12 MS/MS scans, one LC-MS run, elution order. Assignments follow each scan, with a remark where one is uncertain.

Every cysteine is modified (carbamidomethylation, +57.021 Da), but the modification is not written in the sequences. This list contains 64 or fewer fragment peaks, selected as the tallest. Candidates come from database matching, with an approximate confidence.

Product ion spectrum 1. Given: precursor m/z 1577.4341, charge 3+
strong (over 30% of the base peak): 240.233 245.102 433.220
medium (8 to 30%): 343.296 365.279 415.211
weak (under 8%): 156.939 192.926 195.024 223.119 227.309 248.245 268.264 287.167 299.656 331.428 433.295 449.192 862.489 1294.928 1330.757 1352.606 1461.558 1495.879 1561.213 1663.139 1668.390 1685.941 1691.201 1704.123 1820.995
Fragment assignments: nothing assigned
Assignment: no reliable match

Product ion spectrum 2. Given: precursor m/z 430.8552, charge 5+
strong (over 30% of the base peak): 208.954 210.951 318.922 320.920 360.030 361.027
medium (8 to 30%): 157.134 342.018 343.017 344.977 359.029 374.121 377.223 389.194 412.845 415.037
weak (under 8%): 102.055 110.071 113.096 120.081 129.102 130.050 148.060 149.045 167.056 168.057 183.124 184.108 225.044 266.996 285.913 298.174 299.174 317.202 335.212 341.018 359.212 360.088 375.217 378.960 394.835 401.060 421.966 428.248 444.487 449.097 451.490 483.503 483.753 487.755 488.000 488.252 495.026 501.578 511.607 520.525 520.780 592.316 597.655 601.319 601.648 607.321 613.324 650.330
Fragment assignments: nothing assigned
Assignment: no reliable match

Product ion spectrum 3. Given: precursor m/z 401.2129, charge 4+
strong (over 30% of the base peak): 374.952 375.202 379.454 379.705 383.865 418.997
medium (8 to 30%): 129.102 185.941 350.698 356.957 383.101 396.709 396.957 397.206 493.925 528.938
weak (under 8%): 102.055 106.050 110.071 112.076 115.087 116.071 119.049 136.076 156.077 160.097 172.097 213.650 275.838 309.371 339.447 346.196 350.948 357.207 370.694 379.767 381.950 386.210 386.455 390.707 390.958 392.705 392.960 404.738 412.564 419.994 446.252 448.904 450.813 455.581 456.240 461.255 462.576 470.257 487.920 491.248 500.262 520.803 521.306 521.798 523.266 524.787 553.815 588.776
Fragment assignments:
- y3, 375.202
- b7-17^2, 379.705
- prec-18^4, 396.709
- prec-17^4, 396.957
- prec-17^4+i, 397.206
- b4, 461.255
Assignment: KGQFRSASAFFWGL
Estimated confidence: 25%
Not ruled out: none

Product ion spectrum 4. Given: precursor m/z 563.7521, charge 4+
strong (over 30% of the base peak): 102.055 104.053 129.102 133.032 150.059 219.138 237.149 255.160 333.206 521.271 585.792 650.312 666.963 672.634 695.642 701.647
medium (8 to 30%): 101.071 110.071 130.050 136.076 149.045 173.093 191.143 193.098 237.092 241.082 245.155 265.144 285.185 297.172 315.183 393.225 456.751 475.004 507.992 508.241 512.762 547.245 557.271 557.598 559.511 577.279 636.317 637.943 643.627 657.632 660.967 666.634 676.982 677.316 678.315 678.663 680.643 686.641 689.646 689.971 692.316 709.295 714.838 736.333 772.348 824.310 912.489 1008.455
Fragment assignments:
- immonium Q, 101.071
- immonium E, 102.055
- immonium M, 104.053
- y1, 150.059
- a2, 173.093
- y2, 237.092
- b8^2, 456.751
- b9-17^2, 512.762
- b9^2, 521.271
- b10-17^2, 577.279
- b10^2, 585.792
- b16^3, 643.627
- b11^2, 650.312
- b17^3, 672.634
- b18^3, 701.647
- y6, 709.295
- b12^2, 714.838
- b13^2, 772.348
- y7, 824.310
- b8, 912.489
- b17^2, 1008.455
Assignment: AEKRLEGQEEEEDNRDSSM
Estimated confidence: 99%
Not ruled out: none

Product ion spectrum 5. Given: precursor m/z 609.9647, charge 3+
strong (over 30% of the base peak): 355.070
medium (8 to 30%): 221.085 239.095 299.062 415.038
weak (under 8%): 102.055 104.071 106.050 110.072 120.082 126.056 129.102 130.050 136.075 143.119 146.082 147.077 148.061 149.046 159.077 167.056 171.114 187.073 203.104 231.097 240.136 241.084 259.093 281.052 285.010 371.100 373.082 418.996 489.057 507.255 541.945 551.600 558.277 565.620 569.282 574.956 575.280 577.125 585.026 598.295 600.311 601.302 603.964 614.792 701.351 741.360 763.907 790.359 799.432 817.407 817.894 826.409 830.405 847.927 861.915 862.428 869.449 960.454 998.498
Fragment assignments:
- immonium E, 102.055
- y1, 106.050
- immonium F, 120.082
- y2-18, 159.077
- b5, 600.311
- prec-18^3, 603.964
- y11^2, 614.792
- b6, 701.351
- y7, 741.360
- b14-18^2, 817.407
- b14-17^2, 817.894
- b14^2, 826.409
- b7, 830.405
- b15^2, 861.915
- y8, 869.449
- y9, 998.498
Assignment: RSLQDTEEKSRSFSAS
Estimated confidence: 90%
Not ruled out: none

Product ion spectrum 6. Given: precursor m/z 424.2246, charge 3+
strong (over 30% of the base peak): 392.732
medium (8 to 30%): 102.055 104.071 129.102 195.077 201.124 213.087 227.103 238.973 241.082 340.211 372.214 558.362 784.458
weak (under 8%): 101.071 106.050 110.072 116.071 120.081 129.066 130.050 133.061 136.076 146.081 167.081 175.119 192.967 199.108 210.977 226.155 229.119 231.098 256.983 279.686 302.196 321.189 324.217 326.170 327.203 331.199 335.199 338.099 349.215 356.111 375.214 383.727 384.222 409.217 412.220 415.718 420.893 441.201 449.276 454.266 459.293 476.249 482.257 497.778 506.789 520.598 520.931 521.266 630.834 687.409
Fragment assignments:
- a1, 102.055
- y1, 106.050
- internal PE-28, 199.108
- internal DL-28, 201.124
- internal KP, 226.155
- internal PE, 227.103
- internal DL, 229.119
- a2, 231.098
- b2-18, 241.082
- y5^2, 279.686
- internal DLP, 326.170
- y3, 331.199
- y6-18^2, 335.199
- b3-18, 356.111
- y7-18^2, 383.727
- y7-17^2, 384.222
- y7^2, 392.732
- y8^2, 449.276
- internal PEVK, 454.266
- y4, 459.293
- y9-18^2, 497.778
- y9^2, 506.789
- y5, 558.362
- y6, 687.409
- y7, 784.458
Assignment: EEDLPEVKPKS
Estimated confidence: 99%
Not ruled out: none

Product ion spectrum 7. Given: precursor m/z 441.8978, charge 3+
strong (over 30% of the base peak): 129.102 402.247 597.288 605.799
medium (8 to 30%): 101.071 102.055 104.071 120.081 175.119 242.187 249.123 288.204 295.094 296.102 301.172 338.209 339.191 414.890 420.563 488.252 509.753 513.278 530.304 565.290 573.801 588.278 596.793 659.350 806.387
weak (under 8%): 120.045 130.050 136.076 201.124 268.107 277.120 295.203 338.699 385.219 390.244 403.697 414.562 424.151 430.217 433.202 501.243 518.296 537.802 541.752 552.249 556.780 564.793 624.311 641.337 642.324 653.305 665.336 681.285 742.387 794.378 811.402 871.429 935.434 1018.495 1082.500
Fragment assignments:
- immonium Q, 101.071
- immonium E, 102.055
- immonium F, 120.081
- y1, 175.119
- b2, 242.187
- internal FE-28, 249.123
- internal FE, 277.120
- y2, 288.204
- y3-17, 385.219
- y3, 402.247
- y6^2, 403.697
- prec-64^3, 420.563
- y8-64^2, 509.753
- y4-17, 513.278
- b4, 518.296
- y4, 530.304
- y8^2, 541.752
- internal KFEM[Oxidation], 552.249
- y9-64^2, 573.801
- y9-18^2, 596.793
- y9-17^2, 597.288
- y9^2, 605.799
- y5-18, 641.337
- y5-17, 642.324
- y5, 659.350
- b5, 665.336
- y6-64, 742.387
- b6, 794.378
- y6, 806.387
- y7-64, 871.429
- y7, 935.434
- y8-64, 1018.495
- y8, 1082.500
Assignment: IKFEM[Oxidation]EQNLR
Estimated confidence: 99%
Not ruled out: none

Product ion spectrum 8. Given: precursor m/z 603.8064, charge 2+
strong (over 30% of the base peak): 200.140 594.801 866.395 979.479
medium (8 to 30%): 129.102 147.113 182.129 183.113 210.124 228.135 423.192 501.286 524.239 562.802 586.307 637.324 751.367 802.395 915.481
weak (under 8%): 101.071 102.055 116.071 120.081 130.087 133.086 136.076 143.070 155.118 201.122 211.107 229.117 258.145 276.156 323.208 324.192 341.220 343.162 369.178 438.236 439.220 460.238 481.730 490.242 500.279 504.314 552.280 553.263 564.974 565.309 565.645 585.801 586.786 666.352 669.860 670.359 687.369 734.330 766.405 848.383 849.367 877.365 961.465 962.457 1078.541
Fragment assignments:
- a1, 101.071
- immonium E, 102.055
- y1-18, 129.102
- y1-17, 130.087
- y1, 147.113
- a2, 200.140
- internal LD-28, 201.122
- b2-18, 210.124
- b2-17, 211.107
- b2, 228.135
- internal LD, 229.117
- y2-18, 258.145
- y2, 276.156
- b3-18, 323.208
- b3-17, 324.192
- b3, 341.220
- internal LDN, 343.162
- y3, 423.192
- b4-18, 438.236
- b4-17, 439.220
- y4-64, 460.238
- y8-17^2, 481.730
- y8^2, 490.242
- y4, 524.239
- b5-18, 552.280
- b5-17, 553.263
- prec-18^2, 594.801
- y5, 637.324
- b6-17, 666.352
- y6-64, 687.369
- y6, 751.367
- b7-18, 766.405
- y7-64, 802.395
- y7-18, 848.383
- y7-17, 849.367
- y7, 866.395
- y8-64, 915.481
- y8-18, 961.465
- y8-17, 962.457
- y8, 979.479
- y9, 1078.541
Assignment: QVLDNLTM[Oxidation]EK
Estimated confidence: 99%
Not ruled out: none

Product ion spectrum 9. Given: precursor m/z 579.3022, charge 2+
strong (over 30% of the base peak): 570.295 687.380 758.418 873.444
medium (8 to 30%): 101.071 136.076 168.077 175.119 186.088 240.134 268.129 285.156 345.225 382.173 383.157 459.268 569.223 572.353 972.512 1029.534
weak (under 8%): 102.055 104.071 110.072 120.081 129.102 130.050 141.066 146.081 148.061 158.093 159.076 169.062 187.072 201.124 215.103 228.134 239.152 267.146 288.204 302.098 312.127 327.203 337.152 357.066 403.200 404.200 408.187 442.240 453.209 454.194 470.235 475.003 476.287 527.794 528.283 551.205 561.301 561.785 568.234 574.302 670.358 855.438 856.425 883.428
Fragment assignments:
- a1, 101.071
- a2, 158.093
- internal DA-28, 159.076
- b2-18, 168.077
- b2-17, 169.062
- y1, 175.119
- b2, 186.088
- internal DA, 187.072
- internal VD, 215.103
- internal IN, 228.134
- b3-18, 267.146
- b3-17, 268.129
- b3, 285.156
- y2, 288.204
- internal DAD, 302.098
- y3, 345.225
- b4-18, 382.173
- b4-17, 383.157
- y4-17, 442.240
- b5-18, 453.209
- b5-17, 454.194
- y4, 459.268
- b6-18, 568.234
- b6-17, 569.223
- prec-18^2, 570.295
- y5, 572.353
- y6-17, 670.358
- y6, 687.380
- y7, 758.418
- y8-18, 855.438
- y8-17, 856.425
- y8, 873.444
- y9, 972.512
- y10, 1029.534
Assignment: QGVDADINGLR
Estimated confidence: 99%
Not ruled out: none

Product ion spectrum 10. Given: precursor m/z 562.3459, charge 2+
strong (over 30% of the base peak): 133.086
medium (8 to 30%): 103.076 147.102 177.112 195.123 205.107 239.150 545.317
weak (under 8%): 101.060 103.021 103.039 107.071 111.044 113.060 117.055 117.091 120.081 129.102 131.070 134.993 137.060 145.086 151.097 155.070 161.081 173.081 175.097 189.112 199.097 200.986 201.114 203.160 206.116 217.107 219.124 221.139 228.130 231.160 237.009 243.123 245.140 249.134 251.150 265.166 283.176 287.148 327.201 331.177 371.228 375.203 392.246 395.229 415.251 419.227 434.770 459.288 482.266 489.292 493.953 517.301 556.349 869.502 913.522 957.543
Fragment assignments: nothing assigned
Assignment: unassigned

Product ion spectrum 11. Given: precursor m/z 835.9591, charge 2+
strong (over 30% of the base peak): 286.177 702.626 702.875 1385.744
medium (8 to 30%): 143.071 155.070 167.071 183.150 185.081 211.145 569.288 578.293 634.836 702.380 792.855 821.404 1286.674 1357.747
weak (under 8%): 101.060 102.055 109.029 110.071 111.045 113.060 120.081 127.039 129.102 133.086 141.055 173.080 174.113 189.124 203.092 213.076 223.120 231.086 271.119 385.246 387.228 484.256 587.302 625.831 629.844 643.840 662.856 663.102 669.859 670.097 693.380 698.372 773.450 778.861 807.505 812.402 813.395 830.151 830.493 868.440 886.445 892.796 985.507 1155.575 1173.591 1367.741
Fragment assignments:
- a1, 102.055
- internal PL-28, 183.150
- y2, 189.124
- internal PL, 211.145
- y3, 286.177
- y4, 385.246
- b10-18^2, 484.256
- b12-18^2, 578.293
- b12^2, 587.302
- b13-18^2, 634.836
- b13^2, 643.840
- b14^2, 693.380
- b9, 886.445
- b10, 985.507
- b12-18, 1155.575
- b12, 1173.591
- b13, 1286.674
- a14, 1357.747
- b14-18, 1367.741
- b14, 1385.744
Assignment: EQGGSSRALVSTLVPLG
Estimated confidence: 90%
Not ruled out: none

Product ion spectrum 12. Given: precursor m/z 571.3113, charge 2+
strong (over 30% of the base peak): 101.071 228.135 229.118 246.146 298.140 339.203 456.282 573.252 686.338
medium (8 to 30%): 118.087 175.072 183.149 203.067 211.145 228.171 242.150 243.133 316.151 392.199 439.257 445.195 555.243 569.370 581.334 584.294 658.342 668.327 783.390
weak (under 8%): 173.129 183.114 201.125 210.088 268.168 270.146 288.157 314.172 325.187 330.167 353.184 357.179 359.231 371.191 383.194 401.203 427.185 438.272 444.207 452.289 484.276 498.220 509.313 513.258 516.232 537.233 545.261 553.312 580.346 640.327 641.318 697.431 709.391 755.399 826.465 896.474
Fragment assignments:
- immonium Q, 101.071
- y1, 118.087
- internal SL-28, 173.129
- a2, 175.072
- internal SL-18, 183.114
- internal LP-28, 183.149
- internal SL, 201.125
- b2, 203.067
- internal LP, 211.145
- y2-18, 228.135
- y2-17, 229.118
- internal LQ, 242.150
- internal LE, 243.133
- y2, 246.146
- internal GLP, 268.168
- a3, 288.157
- b3-18, 298.140
- internal LEA, 314.172
- b3, 316.151
- internal SLE, 330.167
- internal PLQ, 339.203
- y3, 359.231
- internal LEAG, 371.191
- internal SLEA, 401.203
- b4-18, 427.185
- y4-18, 438.272
- y4-17, 439.257
- b4, 445.195
- internal LPLQ, 452.289
- y4, 456.282
- b5-18, 498.220
- b5, 516.232
- a6, 545.261
- b6-18, 555.243
- y5, 569.370
- b6, 573.252
- a7, 658.342
- b7-18, 668.327
- b7, 686.338
- y7, 697.431
- a8, 755.399
- b8, 783.390
- y8, 826.465
- b9, 896.474
Assignment: DSLEAGLPLQV
Estimated confidence: 99%
Not ruled out: none

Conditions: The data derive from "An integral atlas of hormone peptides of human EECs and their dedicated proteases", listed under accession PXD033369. Taxonomy: Homo sapiens. Lysates: urea lysis, methanol/chloroform peptide extraction; supernatants acidified. Reduction/alkylation, Oasis HLB SPE. Nano-LC C18 (Poroshell 50 cm), 95 min gradient, Orbitrap Exploris 480 DDA, stepped HCD. Sample details: genotype: wild type. These peptides were analyzed without prior protease digestion. Acquisition was done on Orbitrap Exploris 480.